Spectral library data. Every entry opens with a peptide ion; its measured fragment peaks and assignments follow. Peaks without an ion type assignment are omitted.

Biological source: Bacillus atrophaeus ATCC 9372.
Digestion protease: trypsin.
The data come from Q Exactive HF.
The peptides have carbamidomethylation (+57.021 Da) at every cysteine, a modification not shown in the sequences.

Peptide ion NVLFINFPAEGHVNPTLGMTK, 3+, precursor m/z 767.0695
pic 169.097 intensité 226 <internal PA>
pic 171.113 intensité 95 <internal LG>
pic 186.123 intensité 999 <a2>
pic 200.139 intensité 134 <internal IN-CO>
pic 214.118 intensité 754 <b2>
pic 215.139 intensité 165 <internal TL>
pic 228.135 intensité 228 <internal IN>
pic 233.165 intensité 245 <internal LF-CO>
pic 248.160 intensité 104 <y2>
pic 261.160 intensité 252 <internal LF>
pic 327.203 intensité 466 <b3>
pic 375.202 intensité 272 <internal FIN>
pic 436.223 intensité 176 <y4>
pic 717.364 intensité 156 <y14-H2O++>
pic 726.366 intensité 623 <y14++>
pic 747.410 intensité 484 <y7>
pic 799.895 intensité 214 <y15++>
pic 800.403 intensité 302 <y15++ 13C>
pic 856.918 intensité 186 <y16++>
pic 861.462 intensité 292 <y8>
pic 913.460 intensité 135 <y17++>
pic 960.510 intensité 160 <y9>
pic 1154.589 intensité 193 <y11>
pic 1451.721 intensité 486 <y14>
ID confidence: 99%

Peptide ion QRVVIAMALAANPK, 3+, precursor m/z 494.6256
pic 104.053 intensité 450 <imm. M>
pic 129.102 intensité 237 <y1-H2O>
pic 130.086 intensité 81 <y1-NH3>
pic 147.113 intensité 145 <y1>
pic 157.133 intensité 198 <internal IA-CO>
pic 175.090 intensité 133 <internal AM-CO>
pic 185.128 intensité 125 <internal IA>
pic 203.084 intensité 116 <internal AM>
pic 226.155 intensité 83 <y2-H2O>
pic 244.165 intensité 615 <y2>
pic 256.165 intensité 58 <internal ALA>
pic 298.697 intensité 61 <b5++>
pic 334.216 intensité 153 <b6++>
pic 341.178 intensité 85 <y3-NH3>
pic 358.207 intensité 127 <y3>
pic 384.232 intensité 95 <b3>
pic 399.736 intensité 82 <b7++>
pic 429.245 intensité 331 <y4>
pic 435.253 intensité 65 <b8++>
pic 455.307 intensité 78 <a4>
pic 483.305 intensité 294 <b4>
pic 500.281 intensité 793 <y5>
pic 596.388 intensité 354 <b5>
pic 613.367 intensité 559 <y6>
pic 639.424 intensité 183 <a6>
pic 659.381 intensité 126 <b13-H2O++>
pic 667.424 intensité 999 <b6>
pic 684.404 intensité 399 <y7>
pic 770.464 intensité 138 <a7>
pic 798.466 intensité 421 <b7>
pic 815.442 intensité 127 <y8>
pic 841.502 intensité 186 <a8>
pic 869.494 intensité 387 <b8>
ID confidence: 99%

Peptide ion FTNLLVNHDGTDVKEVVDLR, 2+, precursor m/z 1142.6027
pic 175.119 intensité 134 <y1>
pic 288.202 intensité 999 <y2>
pic 363.167 intensité 128 <b3>
pic 448.256 intensité 103 <a4>
pic 476.249 intensité 181 <b4>
pic 502.297 intensité 108 <y4>
pic 572.307 intensité 127 <b5-NH3>
pic 589.325 intensité 157 <b5>
pic 798.904 intensité 118 <y14++>
pic 848.426 intensité 119 <y15++>
pic 858.501 intensité 161 <y7>
pic 904.974 intensité 147 <y16++>
pic 957.564 intensité 184 <y8>
pic 1054.526 intensité 165 <b9>
pic 1133.588 intensité 203 <prec-H2O++>
pic 1134.090 intensité 504 <prec-NH3++>
pic 1230.669 intensité 437 <y11>
pic 1327.622 intensité 252 <b12>
pic 1482.739 intensité 219 <y13>
pic 1596.789 intensité 430 <y14>
pic 1695.859 intensité 195 <y15>
pic 1996.968 intensité 252 <b18>
ID confidence: 99%

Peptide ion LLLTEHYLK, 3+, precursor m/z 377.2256
pic 84.081 intensité 96 <imm. K-NH3>
pic 86.097 intensité 999 <imm. L/I>
pic 110.072 intensité 39 <imm. H>
pic 129.102 intensité 84 <y1-H2O>
pic 130.086 intensité 104 <y1-NH3>
pic 147.112 intensité 72 <y1>
pic 199.180 intensité 248 <a2>
pic 227.173 intensité 55 <b2>
pic 301.129 intensité 44 <internal HY>
pic 423.258 intensité 37 <y3>
pic 531.215 intensité 54 <internal TEHY>
pic 560.314 intensité 52 <y4>
pic 689.359 intensité 57 <y5>
pic 790.409 intensité 177 <y6>
ID confidence: 99%

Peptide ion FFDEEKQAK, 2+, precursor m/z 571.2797
pic 84.081 intensité 90 <imm. K-NH3>
pic 120.081 intensité 999 <imm. F>
pic 129.102 intensité 93 <y1-H2O>
pic 130.086 intensité 44 <y1-NH3>
pic 147.113 intensité 70 <y1>
pic 218.150 intensité 39 <y2>
pic 235.107 intensité 17 <internal FD-CO>
pic 245.076 intensité 28 <internal DE>
pic 263.102 intensité 34 <internal FD>
pic 267.149 intensité 551 <a2>
pic 295.145 intensité 73 <b2>
pic 328.198 intensité 35 <y3-H2O>
pic 329.182 intensité 37 <y3-NH3>
pic 346.207 intensité 65 <y3>
pic 357.693 intensité 20 <y6-H2O++>
pic 374.120 intensité 31 <internal DEE>
pic 392.146 intensité 20 <internal FDE>
pic 410.172 intensité 44 <b3>
pic 424.211 intensité 79 <y7++>
pic 474.303 intensité 76 <y4>
pic 497.746 intensité 170 <y8++>
pic 521.189 intensité 22 <internal FDEE>
pic 603.345 intensité 82 <y5>
pic 714.384 intensité 21 <y6-H2O>
pic 732.387 intensité 105 <y6>
pic 829.406 intensité 38 <y7-H2O>
pic 847.413 intensité 407 <y7>
pic 906.410 intensité 13 <b7-H2O>
pic 994.492 intensité 104 <y8>
ID confidence: 99%